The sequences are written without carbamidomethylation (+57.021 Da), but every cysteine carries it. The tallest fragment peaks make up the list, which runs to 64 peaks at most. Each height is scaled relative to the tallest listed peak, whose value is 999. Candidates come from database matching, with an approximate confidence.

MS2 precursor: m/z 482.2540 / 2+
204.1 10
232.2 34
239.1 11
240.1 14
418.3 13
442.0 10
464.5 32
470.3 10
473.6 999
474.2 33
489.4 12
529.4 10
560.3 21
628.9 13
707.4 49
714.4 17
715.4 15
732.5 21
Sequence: QKFAAADGR [confident, 99%]
Modifications: none; Elemental formula: C41H66N14O13; Theoretical neutral mass: 962.4934 Da; Precursor mass error: +0.1 ppm; Explained intensity: 86%; Bonds covered: 3 of 8; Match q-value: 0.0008; Precursor neutral mass: 962.493 Da
Explained peaks: y2 232.2 | y6 560.3 | y7 707.4 | b7 732.5 | b7-H2O 714.4 | parent-H2O++ 473.6

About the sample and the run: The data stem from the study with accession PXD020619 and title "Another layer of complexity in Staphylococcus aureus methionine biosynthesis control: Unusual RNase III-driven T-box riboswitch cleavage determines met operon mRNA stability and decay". The sample was prepared from Staphylococcus aureus subsp. aureus str. Newman. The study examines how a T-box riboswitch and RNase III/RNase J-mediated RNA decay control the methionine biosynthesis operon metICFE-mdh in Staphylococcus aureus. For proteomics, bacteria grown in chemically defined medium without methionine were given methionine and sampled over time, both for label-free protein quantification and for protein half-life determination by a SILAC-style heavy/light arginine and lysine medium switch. Conditions of this sample: strain: Newman; material: cells; medium: chemically defined medium without methionine; treatment: methionine addition after methionine deprivation; dose: 10 mM methionine. The protease here was trypsin. Fragments were measured at unit resolution, so match them within 0.5 m/z.